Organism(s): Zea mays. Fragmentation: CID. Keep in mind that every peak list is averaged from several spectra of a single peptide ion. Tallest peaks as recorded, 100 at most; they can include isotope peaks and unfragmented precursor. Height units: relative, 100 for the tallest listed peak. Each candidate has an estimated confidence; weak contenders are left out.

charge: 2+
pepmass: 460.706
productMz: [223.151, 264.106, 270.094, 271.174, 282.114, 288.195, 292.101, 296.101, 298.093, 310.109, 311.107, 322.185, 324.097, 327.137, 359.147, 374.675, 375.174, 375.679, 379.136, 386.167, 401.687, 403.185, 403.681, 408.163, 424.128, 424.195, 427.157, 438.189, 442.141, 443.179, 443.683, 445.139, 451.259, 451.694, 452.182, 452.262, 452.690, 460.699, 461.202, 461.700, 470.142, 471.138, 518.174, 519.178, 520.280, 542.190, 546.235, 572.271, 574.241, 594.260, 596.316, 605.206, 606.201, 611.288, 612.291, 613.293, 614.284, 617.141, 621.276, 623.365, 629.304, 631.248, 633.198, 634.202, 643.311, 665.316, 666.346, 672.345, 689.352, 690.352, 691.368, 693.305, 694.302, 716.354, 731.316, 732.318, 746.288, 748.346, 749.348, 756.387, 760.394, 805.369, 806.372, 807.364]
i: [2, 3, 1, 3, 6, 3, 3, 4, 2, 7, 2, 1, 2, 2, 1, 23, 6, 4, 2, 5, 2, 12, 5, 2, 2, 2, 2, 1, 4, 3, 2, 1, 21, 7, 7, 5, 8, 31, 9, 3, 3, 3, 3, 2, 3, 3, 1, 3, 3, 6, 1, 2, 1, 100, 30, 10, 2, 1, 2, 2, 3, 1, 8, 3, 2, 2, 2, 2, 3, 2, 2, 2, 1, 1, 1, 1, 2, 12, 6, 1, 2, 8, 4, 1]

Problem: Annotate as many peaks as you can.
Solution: int(HC(+57.02)-CO) 270.09 | y2-NH3+ 271.17 | a3+ 282.11 | y2+ 288.20 | b3-H2O+ 292.10 | int(C(+57.02)Y-CO) 296.10 | int(HC(+57.02)) 298.09 | b3+ 310.11 | int(C(+57.02)Y) 324.10 | y5++ 374.68 | y5++ 13C 375.17 | y5++ 13C2 375.68 | y6++ 403.19 | y6++ 13C 403.68 | a4+ 442.14 | y3+ 451.26 | precursor-H2O++ 451.69 | precursor-NH3++ 452.18 | y3+ 13C 452.26 | precursor-NH3++ 13C 452.69 | precursor++ 460.70 | precursor++ 13C 461.20 | precursor++ 13C2 461.70 | b4+ 470.14 | int(GHC(+57.02)Y) 518.17 | int(HC(+57.02)YL) 574.24 | y4-NH3+ 594.26 | a5+ 605.21 | a5+ 13C 606.20 | y4+ 611.29 | y4+ 13C 612.29 | y4+ 13C2 613.29 | b5+ 633.20 | b5+ 13C 634.20 | y5-NH3+ 731.32 | b6+ 746.29 | y5+ 748.35 | y5+ 13C 749.35 | y6+ 805.37 | y6+ 13C 806.37 | y6+ 13C2 807.36

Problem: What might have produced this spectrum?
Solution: N(+0.98)GHC(+57.02)YLR
Estimated confidence: secure, 99%

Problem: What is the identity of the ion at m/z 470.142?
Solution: The peak at m/z 470.142 is b4+: the first 4 residues (NGHC), charge 1+.

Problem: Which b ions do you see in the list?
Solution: b3, b4, b5 and b6.